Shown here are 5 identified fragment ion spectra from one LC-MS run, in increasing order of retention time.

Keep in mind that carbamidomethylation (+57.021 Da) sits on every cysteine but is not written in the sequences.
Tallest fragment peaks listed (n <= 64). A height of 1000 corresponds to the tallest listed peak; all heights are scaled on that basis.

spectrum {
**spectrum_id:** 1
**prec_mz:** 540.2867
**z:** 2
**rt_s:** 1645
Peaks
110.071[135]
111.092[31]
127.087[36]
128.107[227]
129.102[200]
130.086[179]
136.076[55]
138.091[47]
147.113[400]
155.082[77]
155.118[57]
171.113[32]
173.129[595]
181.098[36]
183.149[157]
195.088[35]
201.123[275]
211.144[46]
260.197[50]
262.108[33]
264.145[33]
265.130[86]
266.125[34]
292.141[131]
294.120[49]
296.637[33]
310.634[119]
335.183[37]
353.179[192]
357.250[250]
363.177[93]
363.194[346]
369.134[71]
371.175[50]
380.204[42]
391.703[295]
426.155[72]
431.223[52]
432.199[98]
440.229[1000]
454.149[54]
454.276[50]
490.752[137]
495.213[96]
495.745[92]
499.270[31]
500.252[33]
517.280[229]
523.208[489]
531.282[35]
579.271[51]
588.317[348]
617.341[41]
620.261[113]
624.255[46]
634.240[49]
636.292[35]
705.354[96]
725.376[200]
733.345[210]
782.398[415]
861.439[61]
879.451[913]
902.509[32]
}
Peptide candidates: {"VTPGHACPIK": "confident, 99%"}
Calculated mass: 1078.5593 Da
Backbone bonds with an ion: 9 of 9
Species: Homo sapiens
Observed mass: 1078.559 Da
Assignments:
- 147.11: y1 +K
- 260.20: y2 +I
- 357.25: y3 +P
- 517.28: y4 +C
- 588.32: y5 +A
- 725.38: y6 +H
- 363.19: y6++
- 782.40: y7 +G
- 391.70: y7++
- 879.45: y8 +P
- 440.23: y8++
- 490.75: y9++ +T
- 201.12: b2 +VT
- 129.10: y1-H2O
- 130.09: y1-NH3
- 499.27: y4-H2O
- 500.25: y4-NH3
- 173.13: a2
- 531.28: precursor-H2O++
- 127.09: int(PG-CO)
- 155.08: int(PG)
- 183.15: int(PI-CO)
- 195.09: int(GH)
- 211.14: int(PI)
- 266.13: int(GHA)
- 292.14: int(PGH)
- 363.18: int(PGHA)
- 369.13: int(HAC)
- 371.18: int(CPI)
- 426.16: int(GHAC)
- 523.21: int(PGHAC)
- 620.26: int(PGHACP)
- 110.07: immonium H

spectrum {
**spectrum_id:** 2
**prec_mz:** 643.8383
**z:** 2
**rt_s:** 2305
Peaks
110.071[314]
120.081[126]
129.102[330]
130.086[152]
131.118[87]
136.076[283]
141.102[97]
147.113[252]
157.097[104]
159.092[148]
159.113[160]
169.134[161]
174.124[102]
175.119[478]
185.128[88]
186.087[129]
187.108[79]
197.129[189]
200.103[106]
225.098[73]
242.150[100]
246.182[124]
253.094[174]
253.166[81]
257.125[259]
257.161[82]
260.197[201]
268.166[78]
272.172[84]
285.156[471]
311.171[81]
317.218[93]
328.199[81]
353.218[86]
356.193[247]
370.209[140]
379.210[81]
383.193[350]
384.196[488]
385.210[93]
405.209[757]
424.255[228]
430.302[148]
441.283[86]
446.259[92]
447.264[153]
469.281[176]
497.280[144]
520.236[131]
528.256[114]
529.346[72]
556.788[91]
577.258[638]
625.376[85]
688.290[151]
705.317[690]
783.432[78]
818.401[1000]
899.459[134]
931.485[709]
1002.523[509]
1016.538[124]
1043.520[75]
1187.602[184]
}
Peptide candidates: {"VGQALLQGN(deam)TER": "confident, 99%"}
Calculated mass: 1285.6626 Da
Backbone bonds with an ion: 10 of 11
Observed mass: 1285.662 Da
Assignments:
- 175.12: y1 +R
- 405.21: y3 +TE
- 520.24: y4 +N(deam)
- 577.26: y5 +G
- 705.32: y6 +Q
- 818.40: y7 +L
- 931.49: y8 +L
- 1002.52: y9 +A
- 1187.60: y11 +GQ
- 157.10: b2 +VG
- 285.16: b3 +Q
- 356.19: b4 +A
- 469.28: b5 +L
- 688.29: y6-NH3
- 556.79: y10-H2O++
- 129.10: a2
- 257.16: a3
- 328.20: a4
- 441.28: a5
- 185.13: int(AL)
- 186.09: int(GQ)
- 200.10: int(QA)
- 242.15: int(LQ)
- 257.13: int(GQA)
- 370.21: int(GQAL)

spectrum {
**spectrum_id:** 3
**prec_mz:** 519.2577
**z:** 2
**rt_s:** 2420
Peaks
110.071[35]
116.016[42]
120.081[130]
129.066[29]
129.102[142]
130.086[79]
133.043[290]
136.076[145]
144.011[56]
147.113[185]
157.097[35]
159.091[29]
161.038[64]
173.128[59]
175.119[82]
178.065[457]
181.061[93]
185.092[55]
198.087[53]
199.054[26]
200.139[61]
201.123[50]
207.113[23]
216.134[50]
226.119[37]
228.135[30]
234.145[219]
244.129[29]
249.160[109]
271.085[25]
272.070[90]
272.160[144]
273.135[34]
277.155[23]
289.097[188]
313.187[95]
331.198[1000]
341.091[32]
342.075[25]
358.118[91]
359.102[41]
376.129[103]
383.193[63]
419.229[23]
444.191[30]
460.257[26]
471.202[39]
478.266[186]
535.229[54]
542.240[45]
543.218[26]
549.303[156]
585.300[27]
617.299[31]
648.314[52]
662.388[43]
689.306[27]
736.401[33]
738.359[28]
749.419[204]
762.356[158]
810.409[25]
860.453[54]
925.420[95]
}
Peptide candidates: {"CQSIAFPSK": "confident, 99%"}
Calculated mass: 1036.5012 Da
Backbone bonds with an ion: 7 of 8
Species: Homo sapiens
Observed mass: 1036.501 Da
Assignments:
- 147.11: y1 +K
- 234.15: y2 +S
- 331.20: y3 +P
- 478.27: y4 +F
- 549.30: y5 +A
- 662.39: y6 +I
- 749.42: y7 +S
- 289.10: b2 +CQ
- 376.13: b3 +S
- 129.10: y1-H2O
- 130.09: y1-NH3
- 216.13: y2-H2O
- 313.19: y3-H2O
- 460.26: y4-H2O
- 860.45: y8-NH3
- 271.09: b2-H2O
- 272.07: b2-NH3
- 358.12: b3-H2O
- 359.10: b3-NH3
- 471.20: b4-H2O
- 542.24: b5-H2O
- 543.22: b5-NH3
- 689.31: b6-H2O
- 133.04: a1
- 157.10: int(PS-CO)
- 173.13: int(SI-CO)
- 185.09: int(PS)
- 201.12: int(SI)
- 272.16: int(SIA)
- 419.23: int(SIAF)
- 120.08: immonium F

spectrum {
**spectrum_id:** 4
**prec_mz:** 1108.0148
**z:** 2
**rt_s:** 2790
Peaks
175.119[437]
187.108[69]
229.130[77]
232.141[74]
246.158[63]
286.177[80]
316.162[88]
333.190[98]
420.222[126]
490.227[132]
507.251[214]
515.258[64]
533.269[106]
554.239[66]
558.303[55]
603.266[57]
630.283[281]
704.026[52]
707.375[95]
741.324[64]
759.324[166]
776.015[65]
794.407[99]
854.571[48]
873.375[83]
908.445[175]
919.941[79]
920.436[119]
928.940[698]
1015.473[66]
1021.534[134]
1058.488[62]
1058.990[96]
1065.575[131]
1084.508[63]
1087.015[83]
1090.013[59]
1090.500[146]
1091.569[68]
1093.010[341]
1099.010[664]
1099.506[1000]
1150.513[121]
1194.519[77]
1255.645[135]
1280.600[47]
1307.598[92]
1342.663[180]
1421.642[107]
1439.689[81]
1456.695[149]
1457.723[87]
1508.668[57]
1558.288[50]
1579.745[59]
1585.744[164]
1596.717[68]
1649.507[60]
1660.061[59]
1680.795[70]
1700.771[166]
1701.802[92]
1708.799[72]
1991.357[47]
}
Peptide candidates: {"VSGDRDENSFSLNSSISSSAR": "confident, 99%"}
Calculated mass: 2214.0149 Da
Backbone bonds with an ion: 18 of 20
Species: Homo sapiens
Observed mass: 2214.015 Da
Assignments:
- 175.12: y1 +R
- 246.16: y2 +A
- 333.19: y3 +S
- 420.22: y4 +S
- 507.25: y5 +S
- 707.38: y7 +SI
- 794.41: y8 +S
- 908.45: y9 +N
- 1021.53: y10 +L
- 1255.65: y12 +FS
- 1342.66: y13 +S
- 1456.70: y14 +N
- 1585.74: y15 +E
- 1700.77: y16 +D
- 928.94: y17++ +R
- 1058.49: y20++ +SGD
- 187.11: b2 +VS
- 515.26: b5 +GDR
- 630.28: b6 +D
- 759.32: b7 +E
- 873.38: b8 +N
- 554.24: b10++ +SF
- 1194.52: b11 +S
- 1307.60: b12 +L
- 1421.64: b13 +N
- 1508.67: b14 +S
- 1708.80: b16 +SI
- 229.13: y2-NH3
- 316.16: y3-NH3
- 490.23: y5-NH3
- 1439.69: y14-NH3
- 919.94: y17-H2O++
- 920.44: y17-NH3++
- 741.32: b7-H2O
- 1680.80: a16
- 1099.01: precursor-H2O++
- 1099.51: precursor-NH3++
- 1058.99: y20++ M+1

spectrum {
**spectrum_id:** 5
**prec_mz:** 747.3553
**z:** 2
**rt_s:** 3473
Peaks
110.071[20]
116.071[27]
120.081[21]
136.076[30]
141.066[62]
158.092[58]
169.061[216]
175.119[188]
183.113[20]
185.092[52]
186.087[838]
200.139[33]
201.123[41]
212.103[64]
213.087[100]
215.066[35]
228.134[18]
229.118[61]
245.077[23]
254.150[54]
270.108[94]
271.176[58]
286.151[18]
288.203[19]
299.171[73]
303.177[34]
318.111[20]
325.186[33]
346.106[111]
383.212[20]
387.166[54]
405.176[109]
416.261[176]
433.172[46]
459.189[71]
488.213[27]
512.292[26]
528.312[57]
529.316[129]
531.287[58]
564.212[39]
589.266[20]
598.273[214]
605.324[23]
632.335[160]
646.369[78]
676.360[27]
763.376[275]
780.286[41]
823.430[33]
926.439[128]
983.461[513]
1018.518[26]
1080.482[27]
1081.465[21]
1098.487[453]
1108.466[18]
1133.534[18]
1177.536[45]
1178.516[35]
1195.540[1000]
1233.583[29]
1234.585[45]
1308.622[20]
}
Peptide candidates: {"ANLPN(deam)GYMTDLQR": "confident, 99%"}
Calculated mass: 1492.6980 Da
Backbone bonds with an ion: 11 of 12
Observed mass: 1492.696 Da
Assignments:
- 175.12: y1 +R
- 303.18: y2 +Q
- 416.26: y3 +L
- 531.29: y4 +D
- 632.34: y5 +T
- 763.38: y6 +M
- 926.44: y7 +Y
- 983.46: y8 +G
- 1098.49: y9 +N(deam)
- 1195.54: y10 +P
- 598.27: y10++
- 1308.62: y11 +L
- 186.09: b2 +AN
- 299.17: b3 +L
- 286.15: y2-NH3
- 1080.48: y9-H2O
- 1081.47: y9-NH3
- 1177.54: y10-H2O
- 1178.52: y10-NH3
- 589.27: y10-H2O++
- 169.06: b2-NH3
- 158.09: a2
- 271.18: a3
- 185.09: int(PN(deam)-CO)
- 200.14: int(NL-CO)
- 201.12: int(DL-CO)
- 213.09: int(PN(deam))
- 228.13: int(NL)
- 229.12: int(DL)
- 270.11: int(PN(deam)G)
- 325.19: int(NLP)
- 433.17: int(PN(deam)GY)
- 564.21: int(PN(deam)GYM)
- 136.08: immonium Y

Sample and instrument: This one is from Homo sapiens. Note that fragmentation was by HCD.